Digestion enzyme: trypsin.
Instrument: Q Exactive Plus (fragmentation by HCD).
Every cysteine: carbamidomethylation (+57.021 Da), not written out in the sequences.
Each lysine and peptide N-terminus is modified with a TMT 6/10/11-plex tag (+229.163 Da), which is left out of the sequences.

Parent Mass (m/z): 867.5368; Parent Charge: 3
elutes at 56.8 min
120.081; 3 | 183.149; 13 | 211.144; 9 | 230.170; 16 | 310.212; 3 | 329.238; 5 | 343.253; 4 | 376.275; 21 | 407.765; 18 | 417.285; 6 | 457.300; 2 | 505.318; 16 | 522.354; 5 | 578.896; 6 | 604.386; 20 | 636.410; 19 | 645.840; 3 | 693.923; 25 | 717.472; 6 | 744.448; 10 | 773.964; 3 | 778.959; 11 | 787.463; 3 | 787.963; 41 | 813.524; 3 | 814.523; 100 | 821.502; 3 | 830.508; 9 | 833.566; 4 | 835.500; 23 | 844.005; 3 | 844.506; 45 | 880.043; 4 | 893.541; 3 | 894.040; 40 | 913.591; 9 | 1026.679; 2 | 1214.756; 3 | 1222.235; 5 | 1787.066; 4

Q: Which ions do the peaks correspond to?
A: y5 at 814.523, b11 2+ at 844.506, b10 2+ at 787.963, b12 2+ at 894.040, b8 2+ at 693.923, b11-H2O 2+ at 835.500, y1 at 376.275, y3 at 604.386, b7 2+ at 636.410, y5 2+ at 407.765, tag ion at 230.170, y2 at 505.318, PL-CO internal at 183.149, b10-H2O 2+ at 778.959, b9 2+ at 744.448, y6 at 913.591, PL internal at 211.144, b6 2+ at 578.896, y4 at 717.472, b3 2+ at 417.285, b1 at 329.238, b5 2+ at 522.354, b3 at 833.566, b12 at 1787.066, imm(F) at 120.081, y9 at 1214.756, LVP internal at 310.212, y6 2+ at 457.300, y7 at 1026.679

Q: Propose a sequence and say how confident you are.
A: VFKPLLDDTSLVPIVEK
Chance of being right: 0.99

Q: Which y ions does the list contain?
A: y1, y2, y3, y4, y5, y6, y7 and y9.

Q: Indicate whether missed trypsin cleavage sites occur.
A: No, none.